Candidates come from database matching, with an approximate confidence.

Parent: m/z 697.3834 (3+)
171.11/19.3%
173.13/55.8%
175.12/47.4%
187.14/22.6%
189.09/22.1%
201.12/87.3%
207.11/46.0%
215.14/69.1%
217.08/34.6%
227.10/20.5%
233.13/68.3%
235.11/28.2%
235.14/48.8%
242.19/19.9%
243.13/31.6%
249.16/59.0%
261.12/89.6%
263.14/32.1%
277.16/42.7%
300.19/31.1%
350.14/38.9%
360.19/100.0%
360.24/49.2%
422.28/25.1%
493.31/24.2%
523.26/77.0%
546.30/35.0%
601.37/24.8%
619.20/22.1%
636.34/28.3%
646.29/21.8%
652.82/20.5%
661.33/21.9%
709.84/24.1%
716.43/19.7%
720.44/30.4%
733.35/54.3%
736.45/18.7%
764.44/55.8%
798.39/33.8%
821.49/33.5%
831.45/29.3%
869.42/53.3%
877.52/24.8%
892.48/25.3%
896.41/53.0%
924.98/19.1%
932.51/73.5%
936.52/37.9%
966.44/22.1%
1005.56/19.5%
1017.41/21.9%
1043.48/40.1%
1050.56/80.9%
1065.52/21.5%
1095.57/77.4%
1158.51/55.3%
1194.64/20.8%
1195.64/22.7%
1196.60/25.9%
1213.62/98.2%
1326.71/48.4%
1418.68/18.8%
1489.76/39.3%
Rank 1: KLPYVYIYNDTNLAFKK (very strong, 99%)
Modifications: none
Calculated monoisotopic mass: 2089.1248 Da
Mass error: +1.7 ppm
Matched intensity: 31%
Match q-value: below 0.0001
Neutral mass: 2089.128 Da
Order taken from the database: K1-L2, P3-V5, N12-L13, F15-K17
Assigned peaks:
* 422.28 = y3+
* 493.31 = y4+
* 720.44 = y6+
* 821.49 = y7+
* 936.52 = y8+
* 1050.56 = y9+
* 1213.62 = y10+
* 1326.71 = y11+
* 1489.76 = y12+
* 924.98 = y15++
* 242.19 = b2+
* 601.37 = b5+
* 764.44 = b6+
* 877.52 = b7+
* 1196.60 = y10-NH3+
* 360.19 = internal PYV
* 523.26 = internal PYVY
* 636.34 = internal PYVYI

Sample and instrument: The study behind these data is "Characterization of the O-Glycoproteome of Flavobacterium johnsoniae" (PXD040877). Organism(s): Flavobacterium johnsoniae UW101. Experimental condition: strain: UW101; extract: SDS-PAGE gel bands, trypsin digest. Enzymatic digestion was performed using trypsin. Run on Orbitrap Fusion Lumos.